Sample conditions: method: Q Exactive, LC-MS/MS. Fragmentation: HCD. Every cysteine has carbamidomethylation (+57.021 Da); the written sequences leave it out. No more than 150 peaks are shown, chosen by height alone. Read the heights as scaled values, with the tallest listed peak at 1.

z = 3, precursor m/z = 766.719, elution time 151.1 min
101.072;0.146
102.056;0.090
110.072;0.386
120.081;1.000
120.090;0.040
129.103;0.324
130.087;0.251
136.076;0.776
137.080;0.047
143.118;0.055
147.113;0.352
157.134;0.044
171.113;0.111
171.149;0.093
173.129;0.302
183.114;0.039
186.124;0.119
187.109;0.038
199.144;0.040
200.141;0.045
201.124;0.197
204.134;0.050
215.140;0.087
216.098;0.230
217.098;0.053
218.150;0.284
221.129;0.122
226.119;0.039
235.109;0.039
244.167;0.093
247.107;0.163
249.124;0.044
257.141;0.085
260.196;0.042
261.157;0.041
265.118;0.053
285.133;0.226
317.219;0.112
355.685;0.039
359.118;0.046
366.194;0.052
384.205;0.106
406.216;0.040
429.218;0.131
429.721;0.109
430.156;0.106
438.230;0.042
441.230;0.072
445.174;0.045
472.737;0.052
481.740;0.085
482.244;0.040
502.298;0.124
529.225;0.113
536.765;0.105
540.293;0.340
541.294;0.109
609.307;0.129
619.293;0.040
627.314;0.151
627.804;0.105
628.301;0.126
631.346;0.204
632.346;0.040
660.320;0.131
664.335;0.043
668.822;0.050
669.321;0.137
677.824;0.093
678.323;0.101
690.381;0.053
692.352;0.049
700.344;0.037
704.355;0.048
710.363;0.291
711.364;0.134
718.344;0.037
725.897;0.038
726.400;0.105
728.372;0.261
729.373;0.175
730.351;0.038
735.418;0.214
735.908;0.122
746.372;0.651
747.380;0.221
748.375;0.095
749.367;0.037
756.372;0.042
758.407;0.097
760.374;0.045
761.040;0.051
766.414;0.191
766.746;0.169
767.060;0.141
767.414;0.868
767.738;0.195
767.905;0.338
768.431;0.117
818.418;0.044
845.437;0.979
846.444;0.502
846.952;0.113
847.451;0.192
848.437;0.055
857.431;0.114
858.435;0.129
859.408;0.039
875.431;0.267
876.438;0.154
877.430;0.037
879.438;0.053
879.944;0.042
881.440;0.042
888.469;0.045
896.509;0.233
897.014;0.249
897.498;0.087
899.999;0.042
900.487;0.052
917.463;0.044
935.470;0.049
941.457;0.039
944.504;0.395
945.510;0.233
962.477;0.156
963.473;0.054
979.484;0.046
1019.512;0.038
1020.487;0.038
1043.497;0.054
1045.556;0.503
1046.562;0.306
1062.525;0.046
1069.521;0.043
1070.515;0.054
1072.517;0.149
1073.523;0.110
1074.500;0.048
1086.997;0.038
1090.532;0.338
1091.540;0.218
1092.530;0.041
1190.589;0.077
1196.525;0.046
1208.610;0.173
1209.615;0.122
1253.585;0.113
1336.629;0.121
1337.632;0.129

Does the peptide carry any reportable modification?
No reportable modification.

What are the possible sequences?
HFVGVSTFSQYTVVDENAVAK
Posterior probability: 0.99
Runners-up: -

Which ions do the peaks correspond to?
101.07 -> Imm-Q; 102.06 -> Imm-E; 110.07 -> Imm-H; 120.08 -> Imm-F; 129.10 -> y1-H2O; 130.09 -> y1-NH3; 136.08 -> Imm-Y; 137.08 -> Imm-Y iso1; 143.12 -> int(AV-CO); 147.11 -> y1; 171.11 -> int(AV); 171.15 -> int(VV-CO); 187.11 -> int(VS); 199.14 -> int(VV); 200.14 -> y2-H2O; 201.12 -> y2-NH3; 216.10 -> int(SQ); 217.10 -> int(FS-H2O); 218.15 -> y2; 221.13 -> int(TF-CO); 235.11 -> int(FS); 247.11 -> int(YT-H2O); 249.12 -> int(TF); 257.14 -> a2; 265.12 -> int(YT); 285.13 -> b2; 317.22 -> y3; 355.69 -> b7-H2O^2; 359.12 -> int(DEN); 366.19 -> b3-H2O; 384.21 -> b3; 429.22 -> b8-H2O^2; 429.72 -> b8-H2O^2 iso1; 430.16 -> int(DENA); 438.23 -> b8^2; 441.23 -> b4; 472.74 -> b9-H2O^2; 481.74 -> b9^2; 482.24 -> b9^2 iso1; 502.30 -> y5; 536.77 -> b10-H2O^2; 540.29 -> b5; 541.29 -> b5 iso1; 609.31 -> b6-H2O; 627.31 -> b6; 631.35 -> y6; 632.35 -> y6 iso1; 660.32 -> y12-NH3^2; 668.82 -> b12-H2O^2; 669.32 -> b12-NH3^2; 677.82 -> b12^2; 678.32 -> b12^2 iso1; 710.36 -> b7-H2O; 711.36 -> b7-H2O iso1; 718.34 -> b13-H2O^2; 728.37 -> b7; 729.37 -> b7 iso1; 746.37 -> y7; 747.38 -> y7 iso1; 761.04 -> p-NH3^3; 845.44 -> y8; 846.44 -> y8 iso1; 847.45 -> a8; 857.43 -> b8-H2O; 875.43 -> b8; 876.44 -> b8 iso1; 944.50 -> y9; 945.51 -> y9 iso1; 962.48 -> b9; 963.47 -> b9 iso1; 1045.56 -> y10; 1046.56 -> y10 iso1; 1072.52 -> b10-H2O; 1073.52 -> b10-H2O iso1; 1090.53 -> b10; 1091.54 -> b10 iso1; 1190.59 -> y11-H2O; 1208.61 -> y11; 1209.62 -> y11 iso1; 1253.59 -> b11; 1336.63 -> b12-H2O; 1337.63 -> b12-NH3

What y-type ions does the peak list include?
y1, y2, y3, y5, y6, y7, y8, y9, y10 and y11.